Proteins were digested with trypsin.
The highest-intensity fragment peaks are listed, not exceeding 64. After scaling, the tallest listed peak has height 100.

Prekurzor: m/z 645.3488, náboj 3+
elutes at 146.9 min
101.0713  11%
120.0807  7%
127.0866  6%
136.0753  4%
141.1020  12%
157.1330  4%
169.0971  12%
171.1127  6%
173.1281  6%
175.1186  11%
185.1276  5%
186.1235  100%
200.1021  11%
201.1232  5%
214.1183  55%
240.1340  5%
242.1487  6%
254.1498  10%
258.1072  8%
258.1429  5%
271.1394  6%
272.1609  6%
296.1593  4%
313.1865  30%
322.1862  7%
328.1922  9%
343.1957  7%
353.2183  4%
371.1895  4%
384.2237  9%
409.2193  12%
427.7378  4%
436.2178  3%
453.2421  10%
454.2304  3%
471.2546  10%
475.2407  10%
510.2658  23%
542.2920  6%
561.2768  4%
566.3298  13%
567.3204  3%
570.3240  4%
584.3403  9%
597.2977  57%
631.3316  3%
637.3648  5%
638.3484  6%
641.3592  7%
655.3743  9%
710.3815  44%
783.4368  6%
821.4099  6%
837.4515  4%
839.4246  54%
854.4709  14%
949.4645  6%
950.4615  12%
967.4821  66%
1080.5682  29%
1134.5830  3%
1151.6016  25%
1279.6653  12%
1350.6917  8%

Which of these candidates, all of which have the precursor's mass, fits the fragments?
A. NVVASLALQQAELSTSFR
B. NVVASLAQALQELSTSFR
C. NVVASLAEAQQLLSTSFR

B (NVVASLAQALQELSTSFR). Count the b and y ions that match: 15 for A, 20 for B and 14 for C.

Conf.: 99%
Fragment matches: a2 at 186.1235, y8 at 967.4821, y5 at 597.2977, b2 at 214.1183, y7 at 839.4246, y6 at 710.3815, b3 at 313.1865, y9 at 1080.5682, y10 at 1151.6016, y4 at 510.2658, b9 at 854.4709, b6-18 at 566.3298, y3 at 409.2193, y11 at 1279.6653, y8-17 at 950.4615, y1 at 175.1186, imm(Q) at 101.0713, int. AQ at 200.1021, int. ASL-18 at 254.1498, b5-18 at 453.2421, y8-18^2 at 475.2407, b5 at 471.2546, b7 at 655.3743, b4 at 384.2237, b6 at 584.3403, y12 at 1350.6917, int. QE at 258.1072, y2 at 322.1862, int. ASLA at 343.1957, imm(F) at 120.0807, int. ASL at 272.1609, y8-18 at 949.4645, int. AQA at 271.1394, b7-17 at 638.3484, int. LQ at 242.1487, int. SL-28 at 173.1281, b8 at 783.4368, int. VA at 171.1127, y7-18 at 821.4099, int. LA at 185.1276, int. SL at 201.1232, b7-18 at 637.3648, int. VAS at 258.1429, int. VAS-18 at 240.1340, b9-17 at 837.4515, int. LA-28 at 157.1330, int. LQE at 371.1895, b3-17 at 296.1593, y10-17 at 1134.5830, b5-17 at 454.2304, y11-18^2 at 631.3316